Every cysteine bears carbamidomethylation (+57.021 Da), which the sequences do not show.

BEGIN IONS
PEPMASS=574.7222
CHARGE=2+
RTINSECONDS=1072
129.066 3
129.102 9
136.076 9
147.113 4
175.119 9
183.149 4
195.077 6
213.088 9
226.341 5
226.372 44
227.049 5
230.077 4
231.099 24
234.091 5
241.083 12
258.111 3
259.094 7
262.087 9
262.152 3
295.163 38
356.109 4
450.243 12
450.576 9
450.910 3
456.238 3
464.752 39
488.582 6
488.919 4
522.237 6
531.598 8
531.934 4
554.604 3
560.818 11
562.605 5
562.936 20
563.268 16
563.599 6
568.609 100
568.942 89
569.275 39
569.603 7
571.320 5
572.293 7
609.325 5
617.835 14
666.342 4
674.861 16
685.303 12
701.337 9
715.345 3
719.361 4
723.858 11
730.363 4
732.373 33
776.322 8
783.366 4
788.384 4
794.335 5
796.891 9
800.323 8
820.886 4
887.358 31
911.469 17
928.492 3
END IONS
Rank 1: TCSDYSEMR, probability 0.90
PTMs: only the fixed ones; Formula: C44H69N13O19S2; Theoretical neutral mass: 1147.4274 Da; Share of listed intensity explained: 11%; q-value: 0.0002; From protein: Disks large homolog 5 (DLG5, Q8TDM6); Protein positions: 1239-1247; Organism: Homo sapiens; Residues the ladder does not order: T1-C2, S6-M8
Peak identities:
175.119 → y1
522.237 → y4
685.303 → y5
800.323 → y6
887.358 → y7
262.087 → b2
234.091 → a2
136.076 → imm Y

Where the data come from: Taxonomy: Homo sapiens. Conditions of this sample: strain: MCF7; material: cells; extract: pan-14-3-3 immunoprecipitation. Enzyme used for proteolysis: trypsin. Data were collected with HCD fragmentation on Orbitrap Exploris 480.